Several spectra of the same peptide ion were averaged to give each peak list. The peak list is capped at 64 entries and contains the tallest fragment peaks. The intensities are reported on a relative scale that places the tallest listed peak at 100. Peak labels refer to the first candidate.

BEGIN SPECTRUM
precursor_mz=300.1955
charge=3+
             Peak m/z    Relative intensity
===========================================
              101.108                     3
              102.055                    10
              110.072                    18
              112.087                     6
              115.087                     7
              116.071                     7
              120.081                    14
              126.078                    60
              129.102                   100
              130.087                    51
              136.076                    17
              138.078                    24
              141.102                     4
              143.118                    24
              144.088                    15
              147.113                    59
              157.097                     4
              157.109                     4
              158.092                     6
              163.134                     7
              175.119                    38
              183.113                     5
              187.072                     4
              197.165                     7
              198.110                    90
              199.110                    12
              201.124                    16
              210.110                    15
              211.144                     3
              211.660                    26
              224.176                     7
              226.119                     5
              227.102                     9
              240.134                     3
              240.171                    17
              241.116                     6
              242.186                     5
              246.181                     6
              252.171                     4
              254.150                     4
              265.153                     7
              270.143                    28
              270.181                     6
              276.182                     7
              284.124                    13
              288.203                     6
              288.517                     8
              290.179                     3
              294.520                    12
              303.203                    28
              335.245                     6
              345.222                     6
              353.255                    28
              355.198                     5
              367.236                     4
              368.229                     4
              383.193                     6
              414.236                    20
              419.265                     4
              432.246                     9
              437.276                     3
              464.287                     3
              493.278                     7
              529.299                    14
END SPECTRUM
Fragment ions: [(147.113, "y1 +K"), (246.181, "y2 +V"), (303.203, "y3 +G"), (432.246, "y4 +E"), (529.299, "y5 +P"), (265.153, "y5++"), (129.102, "b2++ +KK"), (130.087, "y1-NH3"), (414.236, "y4-H2O"), (240.171, "b2-NH3"), (353.255, "b3-NH3"), (290.179, "b5-NH3++"), (101.108, "a1"), (294.520, "precursor-NH3+++"), (284.124, "internal PEG"), (383.193, "internal PEGV"), (102.055, "immonium E")]
Peptide: KKLPEGVK
Posterior probability: 0.99
Competing matches: none close
Formula: C41H75N11O11
Share of listed intensity explained: 40%
From protein: Thiol:disulfide interchange protein DsbA (dsbA, P0AEG4)
Residues: 67-74
Taxon: Escherichia coli
Stretches of unproven order: none

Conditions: The biological source of the sample is Escherichia coli. How were the ions fragmented? By HCD.